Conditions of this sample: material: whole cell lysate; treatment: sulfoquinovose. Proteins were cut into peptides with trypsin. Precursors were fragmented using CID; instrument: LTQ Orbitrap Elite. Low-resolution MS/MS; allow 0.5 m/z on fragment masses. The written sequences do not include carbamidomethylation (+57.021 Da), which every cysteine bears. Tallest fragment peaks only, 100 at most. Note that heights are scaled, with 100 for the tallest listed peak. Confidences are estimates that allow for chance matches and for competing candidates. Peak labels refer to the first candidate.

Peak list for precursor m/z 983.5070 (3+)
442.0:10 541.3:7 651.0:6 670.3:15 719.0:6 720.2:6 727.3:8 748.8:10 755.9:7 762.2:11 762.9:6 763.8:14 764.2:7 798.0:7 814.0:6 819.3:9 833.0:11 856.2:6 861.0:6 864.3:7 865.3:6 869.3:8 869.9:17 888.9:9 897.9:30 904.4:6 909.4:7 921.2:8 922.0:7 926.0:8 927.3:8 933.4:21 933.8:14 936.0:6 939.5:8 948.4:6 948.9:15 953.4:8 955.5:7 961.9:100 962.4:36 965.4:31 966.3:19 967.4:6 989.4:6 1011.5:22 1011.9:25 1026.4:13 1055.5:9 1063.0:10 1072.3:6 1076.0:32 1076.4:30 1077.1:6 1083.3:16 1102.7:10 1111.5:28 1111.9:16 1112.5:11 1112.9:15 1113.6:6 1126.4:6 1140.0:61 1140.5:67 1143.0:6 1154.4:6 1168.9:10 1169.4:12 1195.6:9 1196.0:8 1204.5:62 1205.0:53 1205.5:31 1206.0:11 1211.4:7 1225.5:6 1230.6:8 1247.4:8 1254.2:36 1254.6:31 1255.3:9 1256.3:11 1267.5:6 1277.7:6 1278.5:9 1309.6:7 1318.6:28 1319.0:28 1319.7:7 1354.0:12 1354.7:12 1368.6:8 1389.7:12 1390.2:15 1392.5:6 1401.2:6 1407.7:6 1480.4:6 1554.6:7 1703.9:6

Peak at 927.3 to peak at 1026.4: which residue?
A difference of 99.1 is observed; it matches valine (V), residue mass 99.1.

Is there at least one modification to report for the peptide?
None to report.

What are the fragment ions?
y15++ (762.2) | y16++ (819.3) | y17++ (869.9) | y18++ (897.9) | y19++ (933.4) | y20++ (961.9) | y21++ (1011.9) | y22++ (1076.0) | y23++ (1111.5) | y24++ (1140.5) | y25++ (1204.5) | y26++ (1254.2) | y27++ (1318.6) | y28++ (1354.7) | y29++ (1390.2) | b6 (541.3) | b7 (670.3) | b8 (727.3) | b10 (927.3) | b11 (1026.4) | b13 (1154.4) | y23-H2O++ (1102.7) | y25-H2O++ (1195.6) | b10-H2O (909.4) | b16-H2O (1407.7) | a12 (1055.5)

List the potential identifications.
AVAAEVEGAEVGAGTILNVAHWEAAVAAGSK
ID confidence: 99%